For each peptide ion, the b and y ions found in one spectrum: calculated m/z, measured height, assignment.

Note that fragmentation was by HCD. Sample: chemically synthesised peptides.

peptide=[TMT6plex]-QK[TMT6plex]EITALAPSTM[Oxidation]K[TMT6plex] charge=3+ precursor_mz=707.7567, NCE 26
376.276 3 <y1>
404.725 35 <y5++>
422.768 4 <b3++>
440.244 7 <y6++>
479.310 7 <b4++>
523.311 1 <y2>
529.834 6 <b5++>
565.353 17 <b6++>
621.895 38 <b7++>
624.359 2 <y3>
657.413 100 <b8++>
711.391 2 <y4>
749.456 2 <b10++>
808.444 23 <y5>
879.481 4 <y6>
1313.819 2 <b8>

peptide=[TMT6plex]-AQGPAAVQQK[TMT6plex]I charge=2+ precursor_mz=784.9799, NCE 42
301.207 100 <b1>
429.266 79 <b2>
458.295 10 <y6++>
486.287 48 <b3>
489.360 35 <y2>
583.340 6 <b4>
617.418 28 <y3>
654.377 46 <b5>
719.433 6 <b10++>
725.414 63 <b6>
745.477 31 <y4>
824.483 29 <b7>
844.545 16 <y5>
915.582 10 <y6>
952.541 16 <b8>
986.620 3 <y7>
1080.600 7 <b9>
1083.672 10 <y8>
1140.694 12 <y9>
1268.752 4 <y10>

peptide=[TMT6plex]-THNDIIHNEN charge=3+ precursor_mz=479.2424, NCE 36
133.061 13 <y1>
234.642 17 <b2++>
291.664 21 <b3++>
331.218 18 <b1>
349.177 100 <b4++>
405.719 30 <b5++>
462.261 9 <b6++>
468.277 31 <b2>
513.205 11 <y4>
530.790 10 <b7++>
582.320 7 <b3>
697.347 38 <b4>
810.431 29 <b5>
923.515 39 <b6>

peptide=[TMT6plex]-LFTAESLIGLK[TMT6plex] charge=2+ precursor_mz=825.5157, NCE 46
343.254 100 <b1>
376.276 54 <y1>
489.360 14 <y2>
490.323 50 <b2>
546.381 46 <y3>
591.370 39 <b3>
659.465 15 <y4>
662.407 23 <b4>
772.549 4 <y5>
791.450 38 <b5>
859.581 4 <y6>
878.482 32 <b6>
988.624 1 <y7>
991.566 6 <b7>
1059.661 1 <y8>
1104.650 1 <b8>
1161.672 2 <b9>

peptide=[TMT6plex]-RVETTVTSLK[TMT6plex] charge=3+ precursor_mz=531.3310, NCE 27
193.639 4 <b1++>
245.184 4 <y2++>
288.700 5 <y3++>
307.695 21 <b3++>
339.223 17 <y4++>
358.219 9 <b4++>
376.276 77 <y1>
408.742 27 <b5++>
458.277 91 <b6++>
489.360 53 <y2>
508.801 100 <b7++>
552.317 64 <b8++>
576.392 66 <y3>
608.859 32 <b9++>
677.440 71 <y4>
776.508 9 <y5>
915.546 12 <b6>
978.603 5 <y7>
1016.594 5 <b7>

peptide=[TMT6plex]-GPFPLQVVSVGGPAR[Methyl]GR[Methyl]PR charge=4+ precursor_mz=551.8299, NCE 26
287.192 1 <b1>
379.892 2 <y11+++>
412.914 11 <y12+++>
445.937 10 <y13+++>
447.773 4 <y8++>
476.283 26 <y9++>
488.623 8 <y14+++>
525.818 20 <y10++>
526.318 11 <y15+++>
531.313 73 <b3>
558.669 9 <y16+++>
569.334 100 <y11++>
618.868 85 <y12++>
668.402 56 <y13++>
732.431 40 <y14++>
741.450 19 <b5>
788.973 7 <y15++>
869.508 16 <b6>
968.577 5 <b7>

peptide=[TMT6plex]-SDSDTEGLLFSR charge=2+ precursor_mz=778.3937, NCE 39
175.119 79 <y1>
262.151 21 <y2>
317.202 25 <b1>
409.219 20 <y3>
432.229 82 <b2>
519.261 11 <b3>
522.303 13 <y4>
634.288 87 <b4>
635.388 5 <y5>
692.409 67 <y6>
735.336 20 <b5>
821.452 9 <y7>
864.378 28 <b6>
921.400 100 <b7>
922.499 73 <y8>
1034.484 60 <b8>
1037.526 9 <y9>
1124.558 47 <y10>
1147.568 22 <b9>
1239.585 11 <y11>
1294.636 3 <b10>
1381.668 12 <b11>

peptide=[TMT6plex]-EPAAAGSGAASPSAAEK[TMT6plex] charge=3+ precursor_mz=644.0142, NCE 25
359.213 3 <b1>
376.276 18 <y1>
416.242 96 <y6++>
456.266 4 <b2>
459.758 28 <y7++>
495.277 5 <y8++>
505.318 23 <y2>
527.303 4 <b3>
576.355 32 <y3>
598.340 12 <b4>
647.393 17 <y4>
669.377 16 <b5>
726.398 6 <b6>
734.425 16 <y5>
813.430 9 <b7>
831.477 100 <y6>
870.452 6 <b8>
918.509 24 <y7>
941.489 10 <b9>
989.547 7 <y8>
1012.526 17 <b10>
1099.558 33 <b11>